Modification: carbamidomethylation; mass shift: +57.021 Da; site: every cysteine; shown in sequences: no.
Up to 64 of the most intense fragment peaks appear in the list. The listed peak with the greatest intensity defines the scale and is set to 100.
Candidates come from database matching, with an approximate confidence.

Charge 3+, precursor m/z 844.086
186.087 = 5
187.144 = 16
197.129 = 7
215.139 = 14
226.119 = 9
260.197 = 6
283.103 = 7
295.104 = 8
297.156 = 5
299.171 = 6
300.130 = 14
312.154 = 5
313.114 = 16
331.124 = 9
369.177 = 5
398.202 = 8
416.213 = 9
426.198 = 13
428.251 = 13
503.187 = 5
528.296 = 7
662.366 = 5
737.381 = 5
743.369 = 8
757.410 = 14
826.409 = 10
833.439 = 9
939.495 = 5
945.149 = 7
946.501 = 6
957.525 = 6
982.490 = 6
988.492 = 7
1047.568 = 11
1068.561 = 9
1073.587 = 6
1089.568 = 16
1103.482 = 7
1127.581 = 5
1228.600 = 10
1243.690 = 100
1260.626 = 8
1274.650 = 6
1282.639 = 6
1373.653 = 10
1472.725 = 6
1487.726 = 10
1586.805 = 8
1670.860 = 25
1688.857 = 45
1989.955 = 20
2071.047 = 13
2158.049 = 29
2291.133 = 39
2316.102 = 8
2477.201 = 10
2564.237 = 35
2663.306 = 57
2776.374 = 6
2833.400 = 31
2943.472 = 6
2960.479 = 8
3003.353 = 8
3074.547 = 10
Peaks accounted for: 187.144 [a2+], 197.129 [b2-H2O+], 215.139 [b2+], 743.369 [y7+], 1989.955 [y17+], 2158.049 [y19+], 2316.102 [y21+]
ID: ITGTPAPEVTWYKDEVPIEDGGR
Assignment confidence: uncertain
Other possibilities: n/a

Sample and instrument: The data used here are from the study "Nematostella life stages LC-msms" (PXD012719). Taxonomy: Nematostella vectensis. Proteolytic enzyme: trypsin. The instrument in this experiment was Q Exactive. Fragments with a clear isotope pattern were recalculated as singly charged ions.